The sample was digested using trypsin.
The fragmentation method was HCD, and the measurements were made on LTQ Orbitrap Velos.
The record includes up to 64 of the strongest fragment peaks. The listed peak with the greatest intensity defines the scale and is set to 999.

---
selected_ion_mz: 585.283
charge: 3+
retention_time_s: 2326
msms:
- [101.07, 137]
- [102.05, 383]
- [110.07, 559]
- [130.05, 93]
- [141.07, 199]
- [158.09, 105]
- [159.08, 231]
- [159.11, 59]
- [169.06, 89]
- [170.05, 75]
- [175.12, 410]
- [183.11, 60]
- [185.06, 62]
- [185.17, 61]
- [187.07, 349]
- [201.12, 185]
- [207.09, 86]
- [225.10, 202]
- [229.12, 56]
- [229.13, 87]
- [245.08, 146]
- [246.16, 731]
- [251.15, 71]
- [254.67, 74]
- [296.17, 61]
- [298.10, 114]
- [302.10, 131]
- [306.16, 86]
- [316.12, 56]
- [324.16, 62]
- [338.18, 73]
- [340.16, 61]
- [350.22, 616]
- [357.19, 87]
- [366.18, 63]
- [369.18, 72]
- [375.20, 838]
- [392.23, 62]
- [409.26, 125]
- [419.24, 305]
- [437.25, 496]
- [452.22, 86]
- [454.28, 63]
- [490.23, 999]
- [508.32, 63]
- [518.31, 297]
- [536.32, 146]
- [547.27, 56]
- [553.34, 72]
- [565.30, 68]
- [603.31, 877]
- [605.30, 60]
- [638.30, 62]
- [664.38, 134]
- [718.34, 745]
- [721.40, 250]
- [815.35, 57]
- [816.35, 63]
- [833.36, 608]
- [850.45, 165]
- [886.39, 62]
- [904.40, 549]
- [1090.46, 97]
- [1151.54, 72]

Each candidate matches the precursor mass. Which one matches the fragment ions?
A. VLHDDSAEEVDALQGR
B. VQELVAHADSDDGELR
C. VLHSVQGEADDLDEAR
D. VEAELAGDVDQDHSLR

Option C, VLHSVQGEADDLDEAR. Matches among the b and y ions: 2 for A, 1 for B, 16 for C and 2 for D.

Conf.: 99%
Interpreted peaks: 490.23 y4; 603.31 y5; 375.20 y3; 718.34 y6; 246.16 y2; 350.22 b3; 833.36 y7; 110.07 immonium H; 904.40 y8; 437.25 b4; 175.12 y1; 102.05 immonium E; 187.07 int GE; 419.24 b4-H2O; 518.31 b5-H2O; 721.40 b7; 159.08 int GE-CO; 225.10 int HS; 850.45 b8; 536.32 b5; 245.08 int DE; 101.07 immonium Q; 664.38 b6; 302.10 int ADD; 409.26 a4; 158.09 y1-NH3; 1090.46 y10; 169.06 int GE-H2O; 357.19 y3-H2O; 229.13 y2-NH3; 306.16 int HSV-H2O; 207.09 int HS-H2O; 338.18 int LHS; 1151.54 b11; 251.15 int LH; 816.35 y7-NH3; 508.32 a5; 886.39 y8-H2O; 324.16 int HSV; 185.17 a2; 815.35 y7-H2O